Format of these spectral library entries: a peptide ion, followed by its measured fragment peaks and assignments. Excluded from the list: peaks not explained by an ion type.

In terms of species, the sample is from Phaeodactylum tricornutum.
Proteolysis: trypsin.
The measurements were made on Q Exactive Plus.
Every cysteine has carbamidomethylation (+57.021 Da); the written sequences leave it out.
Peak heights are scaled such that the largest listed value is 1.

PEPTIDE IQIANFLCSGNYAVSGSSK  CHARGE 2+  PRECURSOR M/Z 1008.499
147.113: 0.043 = y1
185.128: 0.043 = internal IA
186.087: 0.075 = internal AN
214.154: 0.093 = a2
225.123: 0.156 = b2-17
234.123: 0.039 = internal NF-28
234.144: 0.080 = y2
242.149: 1.000 = b2
261.159: 0.029 = internal FL
262.119: 0.049 = internal NF
299.170: 0.127 = internal IAN
313.186: 0.101 = internal QIA
321.176: 0.042 = y3
333.155: 0.106 = internal ANF
355.234: 0.273 = b3
375.203: 0.051 = internal NFL
378.198: 0.141 = y4
426.272: 0.077 = b4
427.230: 0.033 = internal QIAN
446.239: 0.123 = internal IANF
447.215: 0.040 = y5-18
465.229: 0.552 = y5
523.289: 0.118 = b5-17
564.298: 0.251 = y6
635.335: 0.208 = y7
670.357: 0.094 = b6-17
687.382: 0.093 = b6
798.398: 0.113 = y8
912.445: 0.056 = y9
969.463: 0.170 = y10
1056.495: 0.278 = y11
1198.521: 0.057 = y12-18
1199.503: 0.048 = y12-17
1216.525: 0.557 = y12
1329.608: 0.398 = y13
1476.677: 0.174 = y14
1573.691: 0.041 = y15-17
1590.719: 0.169 = y15
1661.761: 0.190 = y16
1774.841: 0.118 = y17
Confidence: near certain, 99%

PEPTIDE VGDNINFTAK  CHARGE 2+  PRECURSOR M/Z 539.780
84.081: 0.340 = immonium K-17
86.097: 1.000 = immonium L/I
87.056: 0.148 = immonium N
88.040: 0.100 = immonium D
120.081: 0.352 = immonium F
129.102: 0.554 = a2
130.086: 0.211 = y1-17
147.112: 0.336 = y1
157.097: 0.313 = b2
200.139: 0.144 = y2-18
201.123: 0.060 = y2-17
218.150: 0.194 = y2
228.133: 0.117 = internal NI
230.077: 0.112 = internal DN
262.118: 0.079 = internal NF
272.123: 0.114 = b3
287.098: 0.119 = internal GDN
319.197: 0.255 = y3
386.165: 0.057 = b4
466.264: 0.199 = y4
563.283: 0.066 = y5-17
580.308: 0.381 = y5
693.391: 0.146 = y6
807.433: 0.113 = y7
922.459: 0.121 = y8
962.458: 0.068 = y9-17
979.479: 0.370 = y9
Confidence: near certain, 99%

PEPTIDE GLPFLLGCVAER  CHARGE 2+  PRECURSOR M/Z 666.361
102.055: 0.118 = immonium E
120.081: 0.652 = immonium F
143.117: 0.250 = a2
171.112: 0.098 = b2
175.118: 0.330 = y1
183.148: 0.060 = internal LP-28
199.180: 0.068 = internal LL-28
211.143: 0.052 = internal LP
217.133: 0.688 = internal PF-28
227.174: 0.044 = internal LL
240.170: 0.045 = a3
245.127: 0.868 = internal PF
268.165: 0.102 = b3
358.211: 0.472 = internal LPF
375.196: 0.045 = y3
387.237: 0.060 = a4
415.232: 0.108 = b4
471.295: 0.055 = internal LPFL
474.265: 0.063 = y4
500.321: 0.098 = a5
528.318: 0.081 = b5
581.305: 0.110 = y10^2
634.294: 0.110 = y5
691.316: 1.000 = y6
804.400: 0.845 = y7
917.483: 0.622 = y8
1064.550: 0.295 = y9
1161.607: 0.150 = y10
Confidence: near certain, 99%